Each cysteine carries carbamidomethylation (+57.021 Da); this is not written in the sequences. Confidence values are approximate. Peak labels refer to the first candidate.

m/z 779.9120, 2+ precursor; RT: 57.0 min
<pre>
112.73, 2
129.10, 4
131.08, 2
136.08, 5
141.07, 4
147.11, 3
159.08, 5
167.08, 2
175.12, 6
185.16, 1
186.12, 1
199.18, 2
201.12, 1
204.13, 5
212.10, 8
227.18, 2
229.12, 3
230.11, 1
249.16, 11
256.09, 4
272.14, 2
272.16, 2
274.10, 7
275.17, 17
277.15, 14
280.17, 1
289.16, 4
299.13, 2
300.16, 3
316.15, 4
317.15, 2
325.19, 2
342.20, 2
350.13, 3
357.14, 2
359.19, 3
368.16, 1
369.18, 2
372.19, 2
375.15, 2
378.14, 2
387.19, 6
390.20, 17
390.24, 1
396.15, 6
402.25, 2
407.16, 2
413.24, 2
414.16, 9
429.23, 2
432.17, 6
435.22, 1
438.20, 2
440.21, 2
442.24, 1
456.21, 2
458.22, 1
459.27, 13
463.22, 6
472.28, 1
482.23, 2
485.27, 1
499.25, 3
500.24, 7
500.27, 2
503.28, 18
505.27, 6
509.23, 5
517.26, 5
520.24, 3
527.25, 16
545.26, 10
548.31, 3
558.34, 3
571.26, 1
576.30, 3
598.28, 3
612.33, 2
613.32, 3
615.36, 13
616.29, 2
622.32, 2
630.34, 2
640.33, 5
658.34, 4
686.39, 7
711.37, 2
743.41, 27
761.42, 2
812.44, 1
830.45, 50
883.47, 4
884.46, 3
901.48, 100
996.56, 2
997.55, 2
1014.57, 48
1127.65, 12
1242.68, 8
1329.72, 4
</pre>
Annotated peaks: 131.08: a2+, 141.07: b2-H2O+, 159.08: b2+, 175.12: y1+, 199.18: int. LI-CO, 201.12: int. DL-CO, 212.10: b3-H2O+, 227.18: int. LI, 229.12: int. DL, 230.11: b3+, 256.09: int. ASD-H2O, 272.14: y2-NH3+, 272.16: int. IAS, 274.10: int. ASD, 289.16: y2+, 299.13: b4-H2O+, 316.15: int. SDL, 317.15: b4+, 342.20: int. DLI, 375.15: int. TASD, 387.19: int. ASDL, 402.25: y3+, 413.24: int. DLIA, 414.16: b5-H2O+, 429.23: int. SDLI, 432.17: b5+, 442.24: y4-NH3+, 459.27: y4+, 517.26: a6+, 527.25: b6-H2O+, 545.26: b6+, 558.34: y5+, 615.36: y6+, 630.34: a7+, 640.33: b7-H2O+, 658.34: b7+, 686.39: y7+, 711.37: b8-H2O+, 743.41: y8+, 812.44: y9-H2O+, 830.45: y9+, 883.47: y10-H2O+, 884.46: y10-NH3+, 901.48: y10+, 996.56: y11-H2O+, 997.55: y11-NH3+, 1014.57: y11+, 1127.65: y12+, 1242.68: y13+, 1329.72: y14+
Putative peptide: GTASDLIASGAGVGINR [high]
Mods: none
Molecular formula: C64H111N21O24
Error: -1.0 ppm
Bonds covered: 15 of 16
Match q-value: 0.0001
Protein match: Amidohydrolase family protein (GQ588_02675, A0A857DG61)
Residues: 45-61
Protein's organism: Dehalobacter restrictus
Measured neutral mass: 1557.809 Da
Order not shown by the fragments: G1-T2

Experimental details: This sample is of Dehalobacter restrictus origin. Proteolysis: trypsin. The measurements used Orbitrap Exploris 480 as the mass spectrometer and HCD for fragmentation.